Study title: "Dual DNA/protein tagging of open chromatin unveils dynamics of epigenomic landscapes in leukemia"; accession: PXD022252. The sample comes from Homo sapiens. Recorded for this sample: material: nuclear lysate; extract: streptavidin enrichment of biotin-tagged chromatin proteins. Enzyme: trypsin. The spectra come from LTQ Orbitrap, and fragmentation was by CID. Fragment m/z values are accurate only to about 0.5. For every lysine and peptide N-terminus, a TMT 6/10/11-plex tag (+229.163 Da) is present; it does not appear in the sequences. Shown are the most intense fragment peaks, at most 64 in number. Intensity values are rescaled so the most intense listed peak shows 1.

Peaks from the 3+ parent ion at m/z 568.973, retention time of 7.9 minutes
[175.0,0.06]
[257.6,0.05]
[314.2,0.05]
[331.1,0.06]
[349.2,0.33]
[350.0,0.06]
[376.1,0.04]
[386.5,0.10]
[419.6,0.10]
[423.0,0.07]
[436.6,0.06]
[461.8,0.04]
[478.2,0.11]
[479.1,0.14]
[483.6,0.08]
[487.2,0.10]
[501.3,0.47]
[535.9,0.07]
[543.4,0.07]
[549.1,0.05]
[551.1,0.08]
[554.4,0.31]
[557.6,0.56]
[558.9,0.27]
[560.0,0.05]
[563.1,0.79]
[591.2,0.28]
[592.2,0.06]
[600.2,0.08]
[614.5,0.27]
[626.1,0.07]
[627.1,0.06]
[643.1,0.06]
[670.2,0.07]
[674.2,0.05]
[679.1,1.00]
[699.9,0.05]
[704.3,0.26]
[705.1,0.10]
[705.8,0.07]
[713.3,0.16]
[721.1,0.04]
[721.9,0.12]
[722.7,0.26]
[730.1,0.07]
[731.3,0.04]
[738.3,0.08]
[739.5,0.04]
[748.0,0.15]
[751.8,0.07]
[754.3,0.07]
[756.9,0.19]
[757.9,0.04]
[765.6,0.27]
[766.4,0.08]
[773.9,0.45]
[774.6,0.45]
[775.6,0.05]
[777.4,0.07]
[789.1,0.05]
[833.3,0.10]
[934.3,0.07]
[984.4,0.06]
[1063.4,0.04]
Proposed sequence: QREQTEILESSR
Estimated confidence: 0.99
Alternative assignments: none found
Modified residues: only the fixed ones; Chemical formula: C67[13C]4H122N21[15N]O26; Calculated monoisotopic mass: 1703.9005 Da; Intensity explained: 59%; Backbone bonds with an ion: 11 of 11; Protein's organism: Homo sapiens; Precursor neutral mass: 1703.897 Da
Peaks accounted for: 349.2 y3 | 478.2 y4 | 591.2 y5 | 704.3 y6 | 833.3 y7 | 934.3 y8 | 674.2 y11++ | 257.6 b2++ | 643.1 b3 | 386.5 b4++ | 501.3 b6++ | 557.6 b7++ | 614.5 b8++ | 679.1 b9++ | 722.7 b10++ | 765.6 b11++ | 331.1 y3-H2O | 754.3 b4-NH3 | 713.3 b10-H2O++ | 756.9 b11-H2O++ | 563.1 precursor-H2O+++ | 350.0 y3 13C | 592.2 y5 13C | 705.1 y6 13C